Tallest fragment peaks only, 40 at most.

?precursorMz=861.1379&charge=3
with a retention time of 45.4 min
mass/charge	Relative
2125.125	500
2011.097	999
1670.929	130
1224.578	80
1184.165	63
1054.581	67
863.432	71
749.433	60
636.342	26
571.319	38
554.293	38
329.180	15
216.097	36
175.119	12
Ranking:
* SQLKNPQDIEAQTTALQIASLRR, 90%
Mass error: -2.5 ppm
Intensity explained: 83%
Backbone bonds with an ion: 6 of 22
Observed mass: 2580.392 Da
Explained peaks: y1 = 175.119 | b2 = 216.097 | b3 = 329.180 | b5-NH3 = 554.293 | b5 = 571.319 | y15 = 1670.929 | y18 = 2011.097 | y19 = 2125.125

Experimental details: The analysed material came from Chlamydomonas reinhardtii. The sample: material: cells, membrane-enriched pellet; treatment: control (UV-B blocked); time: 16 h; medium: High Salt Medium. The protease here was trypsin. Measured on Q Exactive HF.